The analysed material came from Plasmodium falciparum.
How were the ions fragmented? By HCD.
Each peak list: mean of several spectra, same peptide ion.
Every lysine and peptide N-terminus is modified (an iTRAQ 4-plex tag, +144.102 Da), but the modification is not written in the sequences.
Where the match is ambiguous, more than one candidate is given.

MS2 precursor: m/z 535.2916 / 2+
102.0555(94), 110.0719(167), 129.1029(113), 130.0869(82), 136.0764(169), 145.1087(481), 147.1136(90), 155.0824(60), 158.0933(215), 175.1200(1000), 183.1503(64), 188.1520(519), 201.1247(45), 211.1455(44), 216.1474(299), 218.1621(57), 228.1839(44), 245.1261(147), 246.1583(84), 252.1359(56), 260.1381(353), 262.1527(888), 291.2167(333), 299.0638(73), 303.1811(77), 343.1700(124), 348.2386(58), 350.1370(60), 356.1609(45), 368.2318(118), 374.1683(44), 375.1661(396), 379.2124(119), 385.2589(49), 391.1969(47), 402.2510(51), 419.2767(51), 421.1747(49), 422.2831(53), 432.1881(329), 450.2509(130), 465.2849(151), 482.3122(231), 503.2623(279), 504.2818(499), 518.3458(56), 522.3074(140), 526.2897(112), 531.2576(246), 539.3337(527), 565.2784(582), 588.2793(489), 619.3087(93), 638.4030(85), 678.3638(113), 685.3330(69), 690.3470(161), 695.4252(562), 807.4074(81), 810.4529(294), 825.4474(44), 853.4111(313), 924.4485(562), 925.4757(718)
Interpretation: DDGVGPPIR
ID confidence: 99%
Next best: nothing close
Modified residues: only the fixed ones; Theoretical neutral mass: 1068.5686 Da; Stretches of unproven order: P7-I8
Labelled peaks:
102.0555(94) unassigned, 110.0719(167) unassigned, 129.1029(113) unassigned, 130.0869(82) unassigned, 136.0764(169) unassigned, 145.1087(481) whole tag, 147.1136(90) unassigned, 155.0824(60) unassigned, 158.0933(215) y1-NH3, 175.1200(1000) y1, 183.1503(64) unassigned, 188.1520(519) unassigned, 201.1247(45) unassigned, 211.1455(44) unassigned, 216.1474(299) unassigned, 218.1621(57) unassigned, 228.1839(44) unassigned, 245.1261(147) unassigned, 246.1583(84) unassigned, 252.1359(56) int(GPP), 260.1381(353) b1, 262.1527(888) unassigned, 291.2167(333) unassigned, 299.0638(73) unassigned, 303.1811(77) unassigned, 343.1700(124) unassigned, 348.2386(58) unassigned, 350.1370(60) unassigned, 356.1609(45) unassigned, 368.2318(118) y3-NH3, 374.1683(44) unassigned, 375.1661(396) b2, 379.2124(119) unassigned, 385.2589(49) y3, 391.1969(47) unassigned, 402.2510(51) unassigned, 419.2767(51) unassigned, 421.1747(49) unassigned, 422.2831(53) unassigned, 432.1881(329) b3, 450.2509(130) unassigned, 465.2849(151) y4-NH3, 482.3122(231) y4, 503.2623(279) a4, 504.2818(499) unassigned, 518.3458(56) unassigned, 522.3074(140) y5-NH3, 526.2897(112) precursor-H2O 2+, 531.2576(246) b4, 539.3337(527) y5, 565.2784(582) unassigned, 588.2793(489) b5, 619.3087(93) unassigned, 638.4030(85) y6, 678.3638(113) unassigned, 685.3330(69) b6, 690.3470(161) unassigned, 695.4252(562) y7, 807.4074(81) unassigned, 810.4529(294) y8, 825.4474(44) unassigned, 853.4111(313) unassigned, 924.4485(562) unassigned, 925.4757(718) unassigned